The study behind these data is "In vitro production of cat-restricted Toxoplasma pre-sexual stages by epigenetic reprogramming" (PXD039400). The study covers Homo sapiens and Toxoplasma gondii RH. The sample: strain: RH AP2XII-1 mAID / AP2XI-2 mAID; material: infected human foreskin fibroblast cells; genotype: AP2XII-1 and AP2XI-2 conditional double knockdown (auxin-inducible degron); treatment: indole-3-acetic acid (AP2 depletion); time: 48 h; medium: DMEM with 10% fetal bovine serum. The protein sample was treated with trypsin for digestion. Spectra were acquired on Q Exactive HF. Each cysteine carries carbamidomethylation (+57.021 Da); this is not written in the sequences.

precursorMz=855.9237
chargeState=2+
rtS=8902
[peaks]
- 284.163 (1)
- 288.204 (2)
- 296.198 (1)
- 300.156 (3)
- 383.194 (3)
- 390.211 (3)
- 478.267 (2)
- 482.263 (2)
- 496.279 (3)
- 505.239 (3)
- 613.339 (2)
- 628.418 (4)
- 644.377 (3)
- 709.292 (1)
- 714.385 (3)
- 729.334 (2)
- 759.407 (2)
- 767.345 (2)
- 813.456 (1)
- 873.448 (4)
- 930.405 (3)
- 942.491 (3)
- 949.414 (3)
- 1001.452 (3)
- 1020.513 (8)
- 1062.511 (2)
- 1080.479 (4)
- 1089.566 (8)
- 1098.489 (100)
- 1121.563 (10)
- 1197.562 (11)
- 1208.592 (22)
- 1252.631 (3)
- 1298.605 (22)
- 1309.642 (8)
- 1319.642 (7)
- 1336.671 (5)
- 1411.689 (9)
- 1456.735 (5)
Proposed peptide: EAVITVPAYFN(+0.98)DSQR
Estimated probability: 95%
Not ruled out: n/a
Modified residues: deamidation on N11
Theoretical neutral mass: 1709.8261 Da
Precursor error: +4.0 ppm
Backbone bonds with an ion: 8 of 14
Protein's organism: Toxoplasma gondii
Neutral mass: 1709.833 Da
Peaks accounted for: y3 +SQR at 390.211; y4 +D at 505.239; y6 +FN(+0.98) at 767.345; y7 +Y at 930.405; y9 +PA at 1098.489; y10 +V at 1197.562; y11 +T at 1298.605; y12 +I at 1411.689; b3 +EAV at 300.156; y9-H2O at 1080.479; b5-H2O at 496.279